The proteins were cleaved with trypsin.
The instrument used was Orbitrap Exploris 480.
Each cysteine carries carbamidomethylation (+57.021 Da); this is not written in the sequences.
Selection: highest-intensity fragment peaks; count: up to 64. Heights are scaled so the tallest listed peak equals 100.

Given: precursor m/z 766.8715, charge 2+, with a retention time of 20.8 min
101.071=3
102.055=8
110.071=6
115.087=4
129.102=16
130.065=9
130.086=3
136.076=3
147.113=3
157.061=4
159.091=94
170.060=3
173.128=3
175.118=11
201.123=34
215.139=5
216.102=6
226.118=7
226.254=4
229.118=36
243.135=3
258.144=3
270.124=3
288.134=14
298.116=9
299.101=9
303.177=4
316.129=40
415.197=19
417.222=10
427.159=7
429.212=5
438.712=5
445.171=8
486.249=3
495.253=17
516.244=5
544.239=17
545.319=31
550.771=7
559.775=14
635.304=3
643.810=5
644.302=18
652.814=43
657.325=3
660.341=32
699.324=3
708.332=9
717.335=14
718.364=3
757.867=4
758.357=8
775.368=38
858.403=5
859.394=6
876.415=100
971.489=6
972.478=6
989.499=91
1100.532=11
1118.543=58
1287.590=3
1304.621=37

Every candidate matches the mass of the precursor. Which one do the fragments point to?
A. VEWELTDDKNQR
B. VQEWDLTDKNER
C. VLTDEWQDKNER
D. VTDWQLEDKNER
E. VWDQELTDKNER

Choice A (VEWELTDDKNQR).

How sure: high
Fragment annotation:
175.12 → y_1+ +R
303.18 → y_2+ +Q
417.22 → y_3+ +N
545.32 → y_4+ +K
660.34 → y_5+ +D
775.37 → y_6+ +D
876.42 → y_7+ +T
438.71 → y_7++
989.50 → y_8+ +L
495.25 → y_8++
1118.54 → y_9+ +E
559.78 → y_9++
1304.62 → y_10+ +W
652.81 → y_10++
717.34 → y_11++ +E
229.12 → b_2+ +VE
415.20 → b_3+ +W
544.24 → b_4+ +E
657.33 → b_5+ +L
858.40 → y_7-H2O+
859.39 → y_7-NH3+
971.49 → y_8-H2O+
972.48 → y_8-NH3+
486.25 → y_8-H2O++
1100.53 → y_9-H2O+
550.77 → y_9-H2O++
1287.59 → y_10-NH3+
643.81 → y_10-H2O++
644.30 → y_10-NH3++
708.33 → y_11-H2O++
201.12 → a_2+
516.24 → a_4+
757.87 → precursor-H2O++
215.14 → int LT
243.14 → int EL
288.13 → int EW-CO
298.12 → int EW-H2O
316.13 → int EW
427.16 → int EWE-H2O
429.21 → int WEL
445.17 → int EWE
101.07 → imm(Q)
102.06 → imm(E)
159.09 → imm(W)